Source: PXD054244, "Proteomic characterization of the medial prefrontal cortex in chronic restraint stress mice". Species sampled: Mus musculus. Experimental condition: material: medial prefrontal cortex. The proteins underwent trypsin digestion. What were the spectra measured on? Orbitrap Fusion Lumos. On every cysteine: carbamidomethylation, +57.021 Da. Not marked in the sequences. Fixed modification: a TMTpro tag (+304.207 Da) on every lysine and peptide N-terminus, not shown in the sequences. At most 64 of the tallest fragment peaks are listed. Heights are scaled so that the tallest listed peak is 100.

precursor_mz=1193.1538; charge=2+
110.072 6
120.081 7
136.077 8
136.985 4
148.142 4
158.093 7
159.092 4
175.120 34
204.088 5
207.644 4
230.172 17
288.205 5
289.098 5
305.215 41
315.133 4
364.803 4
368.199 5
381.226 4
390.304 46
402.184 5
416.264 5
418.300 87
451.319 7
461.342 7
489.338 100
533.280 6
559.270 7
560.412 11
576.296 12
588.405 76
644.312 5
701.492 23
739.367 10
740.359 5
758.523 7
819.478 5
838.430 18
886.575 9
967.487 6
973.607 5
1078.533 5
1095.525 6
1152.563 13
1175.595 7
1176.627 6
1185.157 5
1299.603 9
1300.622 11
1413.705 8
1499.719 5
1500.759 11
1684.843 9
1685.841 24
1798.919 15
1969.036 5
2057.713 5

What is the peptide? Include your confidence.
IAVIGQSLFGQEVYCQLR, firm, 99%

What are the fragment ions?
immonium F 120.081, immonium Y 136.077, y1-NH3 158.093, y1 175.120, y2 288.205, int CQ 289.098, intact tag 305.215, int GQE 315.133, a1 390.304, int CQL 402.184, y3 416.264, b1 418.300, a2 461.342, b2 489.338, y4-NH3 559.270, a3 560.412, y4 576.296, b3 588.405, b4 701.492, y5 739.367, b5 758.523, y6 838.430, b6 886.575, b7 973.607, y8 1095.525, y9 1152.563

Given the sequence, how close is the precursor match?
Compared with the calculated m/z (1193.1496), the error amounts to +3.5 ppm.